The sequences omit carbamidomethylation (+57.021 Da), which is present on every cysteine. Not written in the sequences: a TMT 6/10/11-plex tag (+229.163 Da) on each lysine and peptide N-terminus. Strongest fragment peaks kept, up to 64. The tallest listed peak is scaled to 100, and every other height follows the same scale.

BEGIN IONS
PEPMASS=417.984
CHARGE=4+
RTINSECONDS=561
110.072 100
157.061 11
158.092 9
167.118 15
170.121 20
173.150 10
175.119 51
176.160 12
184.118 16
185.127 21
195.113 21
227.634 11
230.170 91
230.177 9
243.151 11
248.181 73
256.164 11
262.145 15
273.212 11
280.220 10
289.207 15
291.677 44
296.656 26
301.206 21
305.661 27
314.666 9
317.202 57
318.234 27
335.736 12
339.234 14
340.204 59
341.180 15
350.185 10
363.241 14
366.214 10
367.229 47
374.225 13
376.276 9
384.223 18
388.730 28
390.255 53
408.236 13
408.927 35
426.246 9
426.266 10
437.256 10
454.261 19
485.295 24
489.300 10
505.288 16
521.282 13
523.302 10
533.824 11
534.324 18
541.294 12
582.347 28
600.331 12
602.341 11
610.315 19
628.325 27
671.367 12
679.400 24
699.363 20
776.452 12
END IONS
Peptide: HSSSAPPPPPPGRR
Match probability: 0.99
Formula: C70[13C]4H118N23[15N]O20; Monoisotopic mass: 1667.9059 Da; Matched intensity: 60%; Cleavages seen: 11 of 13; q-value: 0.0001; Source protein: WAS/WASL-interacting protein family member 2 (WIPF2, Q8TF74); Protein's organism: Homo sapiens; Residues whose order the peaks leave open: P11-R13
Explained peaks:
175.119	y1
485.295	y4
243.151	y4 2+
582.347	y5
291.677	y5 2+
679.400	y6
340.204	y6 2+
776.452	y7
388.730	y7 2+
437.256	y8 2+
367.229	b1
184.118	b1 2+
454.261	b2
227.634	b2 2+
541.294	b3
628.325	b4
314.666	b4 2+
699.363	b5
350.185	b5 2+
158.092	y1-NH3
262.145	b3-H2O 2+
610.315	b4-H2O
305.661	b4-H2O 2+
341.180	b5-H2O 2+
339.234	a1
426.266	a2
600.331	a4
671.367	a5
167.118	internal PP-CO
195.113	internal PP
408.236	internal PPGR
505.288	internal PPPGR
602.341	internal PPPPGR
110.072	immonium H
230.170	tag ion

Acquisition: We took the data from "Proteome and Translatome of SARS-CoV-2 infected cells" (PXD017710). Species: Homo sapiens. Cleavage enzyme: trypsin. Instrument: Q Exactive HF (fragmentation by HCD).